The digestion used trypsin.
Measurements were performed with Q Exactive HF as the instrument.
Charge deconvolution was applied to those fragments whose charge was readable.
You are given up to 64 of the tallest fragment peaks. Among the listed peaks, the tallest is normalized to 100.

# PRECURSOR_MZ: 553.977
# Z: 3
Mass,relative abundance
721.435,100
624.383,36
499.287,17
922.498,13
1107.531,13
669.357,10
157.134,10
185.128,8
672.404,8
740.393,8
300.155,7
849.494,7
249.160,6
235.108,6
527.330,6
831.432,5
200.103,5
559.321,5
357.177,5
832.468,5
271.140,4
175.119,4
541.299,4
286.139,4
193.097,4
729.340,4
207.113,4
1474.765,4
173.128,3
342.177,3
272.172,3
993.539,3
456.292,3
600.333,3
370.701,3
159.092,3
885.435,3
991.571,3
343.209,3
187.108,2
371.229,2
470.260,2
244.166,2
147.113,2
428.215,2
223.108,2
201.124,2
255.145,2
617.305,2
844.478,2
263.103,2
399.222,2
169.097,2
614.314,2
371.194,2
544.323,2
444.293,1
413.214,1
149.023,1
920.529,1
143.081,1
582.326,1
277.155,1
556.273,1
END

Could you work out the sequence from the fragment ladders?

From precursor m/z 553.977 and charge 3+, the neutral mass comes to 1658.909 Da.

y fragments, read from the C-terminus, starting with one water and one proton (19.018):
y1 175.119: +156.101 = R
y2 272.172: +97.053 = P
y3 343.209: +71.037 = A
y4 456.292: +113.083 = L/I
y5 527.330: +71.038 = A
y6 624.383: +97.053 = P
y7 721.435: +97.052 = P
y8 849.494: +128.059 = Q
y9 920.529: +71.035 = A
y10 991.571: +71.042 = A
MH+ exceeds the last y ion by 668.35, corresponding to an open gap

b fragments, read from the N-terminus, starting with one proton (1.007):
b2 185.128: +184.121 = tentatively A + L/I, order unknown
b3 300.155: +115.027 = D
b4 399.222: +99.067 = V
b5 470.260: +71.038 = A
b6 541.299: +71.039 = A
b7 669.357: +128.058 = Q
b8 740.393: +71.036 = A

Partial sequence: <184.121>DVAAQAAQPPALAPR. I and L are not distinguished.

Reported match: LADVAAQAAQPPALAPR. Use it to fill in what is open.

The gap of 184.121 is LA, calculated 184.121.
Whole peptide: calculated 1658.910 Da, measured 1658.909.

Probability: 99%
Peak labels:
internal AA	143.081
a_2	157.134
internal PA	169.097
y_1	175.119
b_2	185.128
internal AQ	200.103
y_2-NH3	255.145
internal AAQ	271.140
y_2	272.172
internal ADV	286.139
b_3	300.155
internal AAQA	342.177
y_3	343.209
internal ADVA	357.177
a_4	371.229
b_4	399.222
y_4	456.292
b_5	470.260
y_5	527.330
b_6	541.299
y_6	624.383
b_7	669.357
y_7	721.435
b_8	740.393
y_8-NH3	832.468
y_8	849.494
y_9	920.529
y_10	991.571